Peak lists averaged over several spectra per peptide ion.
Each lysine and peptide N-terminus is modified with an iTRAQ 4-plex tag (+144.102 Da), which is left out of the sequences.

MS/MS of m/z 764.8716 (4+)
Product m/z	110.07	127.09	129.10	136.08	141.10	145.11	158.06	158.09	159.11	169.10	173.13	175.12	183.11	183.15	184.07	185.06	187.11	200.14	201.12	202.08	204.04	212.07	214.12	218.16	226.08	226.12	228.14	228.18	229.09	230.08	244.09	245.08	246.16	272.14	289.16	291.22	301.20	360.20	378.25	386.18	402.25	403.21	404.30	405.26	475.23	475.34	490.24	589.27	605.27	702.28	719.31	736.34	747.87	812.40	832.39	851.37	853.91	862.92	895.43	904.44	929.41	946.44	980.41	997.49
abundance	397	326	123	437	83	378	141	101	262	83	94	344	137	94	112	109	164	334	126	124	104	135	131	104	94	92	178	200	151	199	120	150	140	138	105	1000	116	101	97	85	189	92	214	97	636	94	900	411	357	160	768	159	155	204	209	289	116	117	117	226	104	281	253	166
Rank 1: TNDNFDEIEKETTVSVNINDSNNR - confident
Mods: only the fixed ones
Theoretical neutral mass: 3055.4574 Da
Share of listed intensity explained: 69%
Backbone bonds with an ion: 18 of 23
Order not shown by the fragments: I8-K10, T13-V16
Assigned peaks: 145.11 tag ion | 158.09 y1-NH3 | 159.11 int. VS-CO | 169.10 int. VS-H2O | 173.13 int. TV-CO | 175.12 y1 | 183.11 int. TV-H2O | 184.07 int. SN-H2O | 187.11 int. VS | 200.14 int. NI-CO | 201.12 int. TV | 202.08 int. SN | 214.12 int. VN | 218.16 a1 | 228.14 int. NI | 229.09 int. NN | 230.08 int. ND | 245.08 int. DE | 246.16 b1 | 272.14 y2-NH3 | 289.16 y2 | 360.20 b2 | 386.18 y3-NH3 | 402.25 int. EK | 403.21 y3 | 475.23 b3 | 490.24 y4 | 589.27 b4 | 605.27 y5 | 702.28 y6-NH3 | 719.31 y6 | 736.34 b5 | 747.87 b10^2+ | 812.40 b11^2+ | 832.39 y7 | 851.37 b6 | 853.91 b12-H2O^2+ | 862.92 b12^2+ | 904.44 b13-H2O^2+ | 929.41 y8-NH3 | 946.44 y8 | 980.41 b7 | 997.49 b15-H2O^2+

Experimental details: Organism of origin: Plasmodium falciparum. The spectra were recorded with HCD fragmentation.